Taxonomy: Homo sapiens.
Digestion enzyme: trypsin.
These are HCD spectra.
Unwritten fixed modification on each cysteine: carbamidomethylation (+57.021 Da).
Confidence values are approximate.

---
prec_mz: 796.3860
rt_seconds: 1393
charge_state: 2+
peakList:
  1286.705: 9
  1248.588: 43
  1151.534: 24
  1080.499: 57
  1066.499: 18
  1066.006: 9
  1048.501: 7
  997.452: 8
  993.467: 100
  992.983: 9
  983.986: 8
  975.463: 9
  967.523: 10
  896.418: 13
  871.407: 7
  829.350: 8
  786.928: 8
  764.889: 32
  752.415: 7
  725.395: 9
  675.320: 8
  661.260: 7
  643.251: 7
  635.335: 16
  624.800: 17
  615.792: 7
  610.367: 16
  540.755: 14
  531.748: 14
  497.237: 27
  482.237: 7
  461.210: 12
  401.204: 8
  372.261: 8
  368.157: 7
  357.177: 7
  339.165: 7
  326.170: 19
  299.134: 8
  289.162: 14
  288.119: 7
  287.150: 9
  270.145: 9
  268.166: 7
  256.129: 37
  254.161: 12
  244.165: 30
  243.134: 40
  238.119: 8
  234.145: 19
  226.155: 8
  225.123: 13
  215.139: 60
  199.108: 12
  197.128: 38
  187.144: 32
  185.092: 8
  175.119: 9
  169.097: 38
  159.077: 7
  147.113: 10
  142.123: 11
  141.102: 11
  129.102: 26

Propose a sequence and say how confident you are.
#1 ELTPASPTCTNSVSK, probability 0.99

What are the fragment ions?
* 993.467 = y9
* 215.139 = a2
* 1080.499 = y10
* 1248.588 = y12
* 243.134 = b2
* 169.097 = internal-PA
* 256.129 = internal-PAS
* 497.237 = y9++
* 129.102 = y1-H2O
* 1151.534 = y11
* 326.170 = b3-H2O
* 234.145 = y2
* 624.800 = y12++
* 635.335 = y6
* 540.755 = y10++
* 531.748 = y10-H2O++
* 896.418 = y8
* 225.123 = b2-H2O
* 199.108 = internal-TP
* 141.102 = internal-PA-CO
* 147.113 = y1
* 975.463 = y9-H2O
* 270.145 = internal-TPA
* 185.092 = internal-SP
* 238.119 = internal-PAS-H2O
* 675.320 = y13++
* 615.792 = y12-H2O++
* 661.260 = internal-PTCTNS
* 159.077 = internal-AS
* 357.177 = internal-TPAS